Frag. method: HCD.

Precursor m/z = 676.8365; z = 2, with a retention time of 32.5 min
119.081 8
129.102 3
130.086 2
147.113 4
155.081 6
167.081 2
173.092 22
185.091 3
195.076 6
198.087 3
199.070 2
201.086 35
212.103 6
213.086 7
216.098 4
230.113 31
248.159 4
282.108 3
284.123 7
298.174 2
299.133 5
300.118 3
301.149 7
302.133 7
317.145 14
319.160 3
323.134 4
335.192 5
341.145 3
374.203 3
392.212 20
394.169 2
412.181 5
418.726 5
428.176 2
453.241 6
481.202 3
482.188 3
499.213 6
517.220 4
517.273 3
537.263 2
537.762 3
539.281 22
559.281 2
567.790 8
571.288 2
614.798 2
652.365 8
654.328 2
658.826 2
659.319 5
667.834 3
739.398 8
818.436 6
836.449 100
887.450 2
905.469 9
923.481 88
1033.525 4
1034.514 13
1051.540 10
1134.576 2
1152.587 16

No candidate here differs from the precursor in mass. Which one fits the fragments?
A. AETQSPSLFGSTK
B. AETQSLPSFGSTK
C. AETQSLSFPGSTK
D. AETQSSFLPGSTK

Option A. The counts of b and y ions that match are 15 for A, 13 for B, 12 for C and 12 for D.

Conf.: 0.99
Fragment ions: 147.113 (y1), 248.159 (y2), 335.192 (y3), 392.212 (y4), 539.281 (y5), 652.365 (y6), 739.398 (y7), 836.449 (y8), 418.726 (y8^2), 923.481 (y9), 1051.540 (y10), 1152.587 (y11), 201.086 (b2), 302.133 (b3), 517.220 (b5), 129.102 (y1-H2O), 130.086 (y1-NH3), 374.203 (y4-H2O), 818.436 (y8-H2O), 905.469 (y9-H2O), 453.241 (y9-H2O^2), 1033.525 (y10-H2O), 1034.514 (y10-NH3), 517.273 (y10-H2O^2), 1134.576 (y11-H2O), 567.790 (y11-H2O^2), 284.123 (b3-H2O), 412.181 (b4-H2O), 499.213 (b5-H2O), 173.092 (a2), 667.834 (precursor-H2O^2), 167.081 (int. SP-H2O), 185.091 (int. SP), 198.087 (int. QS-H2O), 212.103 (int. TQ-H2O), 216.098 (int. QS), 230.113 (int. TQ), 298.174 (int. PSL), 299.133 (int. TQS-H2O), 317.145 (int. TQS)